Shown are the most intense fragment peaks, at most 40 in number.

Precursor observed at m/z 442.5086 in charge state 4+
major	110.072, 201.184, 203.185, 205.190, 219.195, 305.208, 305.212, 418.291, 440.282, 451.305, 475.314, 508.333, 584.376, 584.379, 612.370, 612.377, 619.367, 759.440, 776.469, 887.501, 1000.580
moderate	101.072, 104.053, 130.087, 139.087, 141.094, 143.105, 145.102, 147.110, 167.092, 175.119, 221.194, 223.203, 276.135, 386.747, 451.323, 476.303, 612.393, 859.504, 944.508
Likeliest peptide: [+304.2054]-IGHFQLMQGK[+304.2054]
Conf.: firm
Other candidates: none
Modifications: an iTRAQ 8-plex tag on the N-terminus and an iTRAQ 8-plex tag on K10; Error: -3.9 ppm; Bonds covered: 8 of 9; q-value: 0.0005; Protein match: Isovaleryl-CoA dehydrogenase, mitochondrial (IVD, A0ABI7Y7Z3); Protein positions: 322-331; Taxon: Felis catus; Stretches of unproven order: M7-Q8
Peaks accounted for: imm(Q) (101.072), imm(M) (104.053), imm(H) (110.072), intact tag (305.212), b1 (418.291), y1 (451.323), b2 (475.314), y2 (508.333), a3 (584.379), b3 (612.377), y3-17 (619.367), b4 (759.440), a5 (859.504), b5 (887.501), b6 (1000.580)

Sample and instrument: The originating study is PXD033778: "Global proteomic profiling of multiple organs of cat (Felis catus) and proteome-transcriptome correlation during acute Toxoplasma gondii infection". In terms of species, the sample is from Felis catus. The protease used was trypsin. Note that the instrument was TripleTOF 5600.